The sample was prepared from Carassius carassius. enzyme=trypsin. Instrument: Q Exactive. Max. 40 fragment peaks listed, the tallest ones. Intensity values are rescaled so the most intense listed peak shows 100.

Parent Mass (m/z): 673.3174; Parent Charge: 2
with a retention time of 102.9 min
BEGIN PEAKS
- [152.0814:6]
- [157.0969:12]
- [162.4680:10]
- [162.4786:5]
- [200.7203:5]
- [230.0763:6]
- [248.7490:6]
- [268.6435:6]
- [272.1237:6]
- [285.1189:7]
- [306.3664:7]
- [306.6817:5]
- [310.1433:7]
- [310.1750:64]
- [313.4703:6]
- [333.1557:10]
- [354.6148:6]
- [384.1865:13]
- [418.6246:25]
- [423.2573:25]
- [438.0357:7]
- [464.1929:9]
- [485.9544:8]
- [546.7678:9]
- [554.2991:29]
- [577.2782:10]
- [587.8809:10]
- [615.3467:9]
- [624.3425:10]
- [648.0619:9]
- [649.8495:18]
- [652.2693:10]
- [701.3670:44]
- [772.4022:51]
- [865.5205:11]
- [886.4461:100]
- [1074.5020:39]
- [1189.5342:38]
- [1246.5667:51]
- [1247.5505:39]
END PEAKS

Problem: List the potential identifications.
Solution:
* VGDGMNAFMIYK (99%)

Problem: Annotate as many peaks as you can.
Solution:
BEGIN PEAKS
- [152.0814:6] [unknown]
- [157.0969:12] [b2]
- [162.4680:10] [unknown]
- [162.4786:5] [unknown]
- [200.7203:5] [unknown]
- [230.0763:6] [int(GDG)]
- [248.7490:6] [unknown]
- [268.6435:6] [unknown]
- [272.1237:6] [b3]
- [285.1189:7] [unknown]
- [306.3664:7] [unknown]
- [306.6817:5] [unknown]
- [310.1433:7] [unknown]
- [310.1750:64] [y2]
- [313.4703:6] [unknown]
- [333.1557:10] [int(NAF)]
- [354.6148:6] [unknown]
- [384.1865:13] [unknown]
- [418.6246:25] [unknown]
- [423.2573:25] [y3]
- [438.0357:7] [unknown]
- [464.1929:9] [int(MNAF)]
- [485.9544:8] [unknown]
- [546.7678:9] [unknown]
- [554.2991:29] [y4]
- [577.2782:10] [unknown]
- [587.8809:10] [unknown]
- [615.3467:9] [unknown]
- [624.3425:10] [unknown]
- [648.0619:9] [unknown]
- [649.8495:18] [unknown]
- [652.2693:10] [unknown]
- [701.3670:44] [y5]
- [772.4022:51] [y6]
- [865.5205:11] [unknown]
- [886.4461:100] [y7]
- [1074.5020:39] [y9]
- [1189.5342:38] [y10]
- [1246.5667:51] [y11]
- [1247.5505:39] [unknown]
END PEAKS

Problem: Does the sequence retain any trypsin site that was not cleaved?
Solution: Missed cleavages: none.